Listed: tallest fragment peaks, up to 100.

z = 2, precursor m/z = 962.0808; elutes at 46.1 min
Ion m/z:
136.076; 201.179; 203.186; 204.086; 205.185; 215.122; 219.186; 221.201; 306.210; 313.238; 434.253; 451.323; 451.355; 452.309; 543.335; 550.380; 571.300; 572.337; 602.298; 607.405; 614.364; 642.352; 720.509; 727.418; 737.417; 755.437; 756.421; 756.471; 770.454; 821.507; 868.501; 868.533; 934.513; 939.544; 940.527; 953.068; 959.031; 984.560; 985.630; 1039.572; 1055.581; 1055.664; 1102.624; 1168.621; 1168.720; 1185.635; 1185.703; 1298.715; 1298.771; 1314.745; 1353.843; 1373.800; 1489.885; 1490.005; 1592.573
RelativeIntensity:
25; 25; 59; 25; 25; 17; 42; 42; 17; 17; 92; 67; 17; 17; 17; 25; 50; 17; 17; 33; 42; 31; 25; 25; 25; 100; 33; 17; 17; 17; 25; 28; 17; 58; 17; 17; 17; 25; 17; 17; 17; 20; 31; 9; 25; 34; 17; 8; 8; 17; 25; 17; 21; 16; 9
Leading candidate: (+304.21)-EHALLAYTLGVK(+304.21)
Assignment confidence: 99%
Mods: an iTRAQ 8-plex tag on the N-terminus and an iTRAQ 8-plex tag on K12; Calculated mass: 1922.1451 Da; Explained intensity: 46%; Backbone bonds with an ion: 9 of 11; Precursor neutral mass: 1922.147 Da
Fragment annotation:
* 136.076 = imm Y
* 434.253 = b1
* 451.323 = y1
* 550.380 = y2
* 607.405 = y3
* 614.364 = a3
* 642.352 = b3
* 737.417 = b4-H2O
* 755.437 = b4
* 868.533 = b5
* 939.544 = b6
* 953.068 = precursor-H2O^2+
* 1102.624 = b7
* 1168.720 = y8
* 1185.635 = b8-H2O
* 1298.715 = b9-H2O
* 1373.800 = b10
* 1489.885 = y11

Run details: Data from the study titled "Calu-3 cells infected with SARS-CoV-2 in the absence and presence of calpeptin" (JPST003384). Taxon: Homo sapiens. enzyme=trypsin. The peptides were measured on TripleTOF 5600.